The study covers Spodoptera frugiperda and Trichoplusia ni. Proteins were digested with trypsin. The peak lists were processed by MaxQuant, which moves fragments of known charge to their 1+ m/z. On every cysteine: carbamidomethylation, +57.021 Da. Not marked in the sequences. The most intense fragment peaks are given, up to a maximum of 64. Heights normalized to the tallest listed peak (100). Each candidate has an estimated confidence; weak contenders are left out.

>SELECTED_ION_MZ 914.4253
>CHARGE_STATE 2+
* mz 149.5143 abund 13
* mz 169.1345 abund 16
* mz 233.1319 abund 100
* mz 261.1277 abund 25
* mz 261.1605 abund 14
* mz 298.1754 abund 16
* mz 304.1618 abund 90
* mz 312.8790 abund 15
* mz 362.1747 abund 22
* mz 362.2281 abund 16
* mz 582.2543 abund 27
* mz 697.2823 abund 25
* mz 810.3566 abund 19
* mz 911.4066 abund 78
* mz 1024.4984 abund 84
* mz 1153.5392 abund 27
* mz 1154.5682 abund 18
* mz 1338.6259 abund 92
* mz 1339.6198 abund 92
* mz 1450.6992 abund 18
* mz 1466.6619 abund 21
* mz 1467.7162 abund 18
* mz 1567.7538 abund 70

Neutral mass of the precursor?
1826.836 Da. Working: subtract the proton mass 1.00728 from the m/z, then multiply by 2.

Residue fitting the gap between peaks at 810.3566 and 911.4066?
The gap is 101.0500, which matches threonine (T), residue mass 101.0477.

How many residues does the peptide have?
It contains 15 residues.

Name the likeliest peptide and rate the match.
1. M[Oxidation]ITQGQELTIDYDER	99%

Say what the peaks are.
y2 = 304.1618 | y4 = 582.2543 | y5 = 697.2823 | y6 = 810.3566 | y7 = 911.4066 | y8 = 1024.4984 | y9 = 1153.5392 | y11 = 1338.6259 | y12 = 1466.6619 | b2 = 261.1277 | b3 = 362.1747 | b3-64 = 298.1754 | a2 = 233.1319 | y11 M+1 = 1339.6198

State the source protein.
ubiquitinyl hydrolase 1 (LOC118275880, A0A9R0DQ80, Spodoptera frugiperda), residues 1214 to 1228; number of other genes with the same peptide: 2.

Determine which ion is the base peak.
The ion at m/z 233.1319 is a2, corresponding to the first 2 residues (MI), charge 1+, minus CO.

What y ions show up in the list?
y2, y4, y5, y6, y7, y8, y9, y11 and y12.

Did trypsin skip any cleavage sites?
No.